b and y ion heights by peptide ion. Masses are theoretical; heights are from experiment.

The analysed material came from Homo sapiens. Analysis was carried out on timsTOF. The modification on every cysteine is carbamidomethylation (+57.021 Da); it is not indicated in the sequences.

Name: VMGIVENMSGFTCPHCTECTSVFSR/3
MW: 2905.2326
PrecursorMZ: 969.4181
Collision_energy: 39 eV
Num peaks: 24
231.116 43 b2
288.138 47 b3
401.222 100 b4
409.219 6 y3
500.290 68 b5
595.320 52 y5
629.333 52 b6
696.367 53 y6
740.819 48 y12²⁺
743.376 41 b7
871.358 47 y14²⁺
874.416 7 b8
961.448 34 b9
973.403 59 y16²⁺
985.441 49 y8
1016.919 98 y17²⁺
1018.470 72 b10
1082.439 45 y18²⁺
1139.461 57 y19²⁺
1246.519 37 y10
1253.516 28 y21²⁺
1266.586 32 b12
1338.569 32 y23²⁺
1480.631 41 y12

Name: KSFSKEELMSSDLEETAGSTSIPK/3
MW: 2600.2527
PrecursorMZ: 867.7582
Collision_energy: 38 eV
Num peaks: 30
244.166 28 y2
345.195 5 y7²⁺
357.250 34 y3
418.711 35 b7²⁺
444.282 35 y4
540.773 66 b9²⁺
560.280 27 y11²⁺
578.330 48 b5
584.289 66 b10²⁺
616.822 64 y12²⁺
632.361 28 y6
685.319 50 b12²⁺
689.383 100 y7
707.372 37 b6
741.861 8 b13²⁺
760.420 68 y8
761.368 36 y15²⁺
806.382 52 b14²⁺
861.468 42 y9
870.903 34 b15²⁺
947.951 53 y18²⁺
949.499 12 b8
956.946 30 b17²⁺
990.510 72 y10
1012.472 35 y19²⁺
1119.553 30 y11
1120.036 29 y21²⁺
1179.554 30 b22²⁺
1193.570 28 y22²⁺
1434.696 27 y14

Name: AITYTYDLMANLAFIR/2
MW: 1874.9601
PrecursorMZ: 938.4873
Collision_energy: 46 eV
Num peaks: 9
185.128 82 b2
435.271 100 y3
733.436 42 y6
804.473 71 y7
828.377 49 b7
935.513 55 y8
1163.624 37 y10
1257.582 55 b11
1326.688 34 y11

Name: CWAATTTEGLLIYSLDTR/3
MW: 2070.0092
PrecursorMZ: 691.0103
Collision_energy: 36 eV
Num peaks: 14
276.167 54 y2
418.154 36 b3
504.278 24 y4
590.239 10 b5
591.310 32 y5
691.287 53 b6
754.373 59 y6
792.335 63 b7
867.457 43 y7
921.377 39 b8
978.399 41 b9
980.541 100 y8
1091.483 84 b10
1150.647 31 y10

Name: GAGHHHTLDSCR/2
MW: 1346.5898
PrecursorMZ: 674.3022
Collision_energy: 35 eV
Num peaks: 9
323.146 53 b4
422.182 23 y3
537.209 45 y4
597.264 51 b6
650.293 32 y5
698.312 19 b7
751.340 76 y6
888.399 100 y7
1025.458 44 y8

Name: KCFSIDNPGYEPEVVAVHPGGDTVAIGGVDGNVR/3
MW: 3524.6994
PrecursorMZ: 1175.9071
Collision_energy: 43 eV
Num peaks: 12
445.252 57 y4
636.317 31 b5
751.344 30 b6
773.390 40 y8
865.387 14 b7
886.474 18 y9
962.440 14 b8
1108.077 23 y23²⁺
1157.627 18 y12
1172.598 100 y24²⁺
1185.047 32 b22²⁺
1502.244 31 y30²⁺

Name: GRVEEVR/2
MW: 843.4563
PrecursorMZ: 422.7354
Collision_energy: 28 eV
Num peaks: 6
274.187 100 y2
442.241 29 b4
532.273 11 y4
571.283 70 b5
631.341 21 y5
670.352 27 b6